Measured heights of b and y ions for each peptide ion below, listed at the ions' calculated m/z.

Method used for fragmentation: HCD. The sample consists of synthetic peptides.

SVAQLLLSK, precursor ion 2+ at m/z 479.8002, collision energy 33
mz 147.113 intens 90 = y1
mz 187.108 intens 490 = b2
mz 234.145 intens 210 = y2
mz 258.145 intens 60 = b3
mz 347.229 intens 260 = y3
mz 351.231 intens 10 = y6(2+)
mz 460.313 intens 200 = y4
mz 499.287 intens 10 = b5
mz 573.397 intens 290 = y5
mz 701.456 intens 180 = y6
mz 772.493 intens 1000 = y7
mz 871.561 intens 10 = y8

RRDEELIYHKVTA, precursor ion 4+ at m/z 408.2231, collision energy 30
mz 157.108 intens 20 = b2(2+)
mz 191.103 intens 120 = y2
mz 214.622 intens 190 = b3(2+)
mz 278.166 intens 100 = y5(2+)
mz 279.143 intens 100 = b4(2+)
mz 343.664 intens 820 = b5(2+)
mz 359.698 intens 60 = y6(2+)
mz 400.206 intens 1000 = b6(2+)
mz 404.876 intens 60 = b9(3+)
mz 418.266 intens 150 = y4
mz 428.236 intens 20 = b3
mz 447.574 intens 660 = b10(3+)
mz 456.749 intens 670 = b7(2+)
mz 480.597 intens 370 = b11(3+)
mz 514.279 intens 100 = b12(3+)
mz 538.280 intens 370 = b8(2+)
mz 555.325 intens 170 = y5
mz 606.810 intens 190 = b9(2+)
mz 670.857 intens 40 = b10(2+)
mz 686.322 intens 20 = b5
mz 718.388 intens 40 = y6
mz 799.406 intens 30 = b6
mz 912.490 intens 20 = b7
mz 1075.553 intens 20 = b8

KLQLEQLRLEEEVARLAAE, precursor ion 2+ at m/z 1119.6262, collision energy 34
mz 729.425 intens 1000 = y7
mz 813.944 intens 1000 = y14(2+)
mz 858.468 intens 500 = y8
mz 918.521 intens 1000 = b15(2+)
mz 987.511 intens 500 = y9
mz 1046.100 intens 500 = b18(2+)

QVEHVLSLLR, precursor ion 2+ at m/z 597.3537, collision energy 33
mz 175.119 intens 289 = y1
mz 228.134 intens 154 = b2
mz 288.203 intens 58 = y2
mz 357.177 intens 77 = b3
mz 401.287 intens 58 = y3
mz 419.269 intens 404 = y7(2+)
mz 483.790 intens 135 = y8(2+)
mz 488.319 intens 385 = y4
mz 494.236 intens 58 = b4
mz 533.324 intens 96 = y9(2+)
mz 593.304 intens 77 = b5
mz 601.403 intens 1000 = y5
mz 700.472 intens 673 = y6
mz 706.388 intens 19 = b6
mz 837.531 intens 500 = y7
mz 966.573 intens 654 = y8
mz 1065.641 intens 38 = y9

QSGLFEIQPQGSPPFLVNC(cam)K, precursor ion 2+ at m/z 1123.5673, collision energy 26
mz 216.098 intens 23 = b2
mz 307.143 intens 45 = y2
mz 386.203 intens 68 = b4
mz 421.186 intens 205 = y3
mz 520.255 intens 68 = y4
mz 533.272 intens 45 = b5
mz 633.339 intens 45 = y5
mz 662.314 intens 91 = b6
mz 672.342 intens 45 = y12(2+)
mz 775.398 intens 159 = b7
mz 877.460 intens 45 = y7
mz 903.457 intens 227 = b8
mz 974.513 intens 591 = y8
mz 1059.538 intens 45 = y19(2+)
mz 1061.545 intens 68 = y9
mz 1118.566 intens 136 = y10
mz 1128.568 intens 45 = b10
mz 1272.622 intens 68 = b12
mz 1343.678 intens 1000 = y12
mz 1471.736 intens 136 = y13
mz 1584.820 intens 114 = y14
mz 1713.863 intens 91 = y15